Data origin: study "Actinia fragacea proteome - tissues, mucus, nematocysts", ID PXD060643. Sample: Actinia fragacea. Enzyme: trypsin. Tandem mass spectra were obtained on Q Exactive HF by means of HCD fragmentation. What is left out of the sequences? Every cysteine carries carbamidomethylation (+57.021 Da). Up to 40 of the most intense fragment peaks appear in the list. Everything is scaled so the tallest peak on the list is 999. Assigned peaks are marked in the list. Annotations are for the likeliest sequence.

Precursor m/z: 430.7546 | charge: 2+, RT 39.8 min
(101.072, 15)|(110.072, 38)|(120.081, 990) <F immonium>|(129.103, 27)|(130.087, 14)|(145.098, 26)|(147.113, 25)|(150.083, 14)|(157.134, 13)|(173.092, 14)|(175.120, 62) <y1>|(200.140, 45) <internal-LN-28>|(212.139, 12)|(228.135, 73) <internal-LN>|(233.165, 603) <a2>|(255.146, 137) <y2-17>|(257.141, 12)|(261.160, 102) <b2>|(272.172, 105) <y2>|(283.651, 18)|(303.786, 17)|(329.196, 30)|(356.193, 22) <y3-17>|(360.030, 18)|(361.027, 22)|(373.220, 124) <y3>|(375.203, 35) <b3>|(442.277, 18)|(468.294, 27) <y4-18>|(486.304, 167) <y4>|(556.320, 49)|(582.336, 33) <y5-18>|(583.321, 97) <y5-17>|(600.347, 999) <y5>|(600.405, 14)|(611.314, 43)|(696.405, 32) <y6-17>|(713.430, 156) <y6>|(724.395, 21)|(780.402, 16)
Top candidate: FLNLTPR
Probability: 0.99
Modified residues: none
Share of listed intensity explained: 89%
Bonds covered: 6 of 6
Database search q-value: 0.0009
Source protein: CSC1-like protein ERD4 (LOC116293718, A0A6P8HWT3)
Measured neutral mass: 859.495 Da
Order not fixed by the main ion series: none